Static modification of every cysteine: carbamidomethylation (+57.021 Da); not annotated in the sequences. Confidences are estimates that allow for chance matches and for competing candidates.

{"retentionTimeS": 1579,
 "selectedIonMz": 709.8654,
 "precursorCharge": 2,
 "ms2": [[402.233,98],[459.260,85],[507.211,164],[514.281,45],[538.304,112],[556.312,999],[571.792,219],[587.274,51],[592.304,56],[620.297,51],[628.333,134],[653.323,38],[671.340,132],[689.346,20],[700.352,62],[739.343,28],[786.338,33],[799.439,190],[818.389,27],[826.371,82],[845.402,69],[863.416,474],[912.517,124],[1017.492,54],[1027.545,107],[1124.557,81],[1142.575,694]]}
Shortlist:
1. YIDDLKDPGPTGK | very strong
Chemical formula: C63H99N15O22
Calculated mass: 1417.7089 Da
Precursor mass error: +5.2 ppm
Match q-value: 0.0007
Observed mass: 1417.716 Da
Stretches of unproven order: P10-K13
Interpreted peaks:
402.23  y4
459.26  y5
507.21  b4
514.28  y10^2
538.30  y6-H2O
556.31  y6
571.79  y11^2
592.30  a5
620.30  b5
628.33  y12^2
653.32  y7-H2O
671.34  y7
799.44  y8
845.40  b7-H2O
863.42  b7
912.52  y9
1017.49  b9
1027.55  y10
1124.56  y11-H2O
1142.58  y11

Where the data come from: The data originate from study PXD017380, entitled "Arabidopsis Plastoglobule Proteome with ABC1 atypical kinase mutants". Sample: Arabidopsis thaliana. Experimental condition: strain: Col-0; time: 2.5 weeks growth; medium: soil, 16 hour photoperiod. The digest was prepared with trypsin. Acquired on Q Exactive.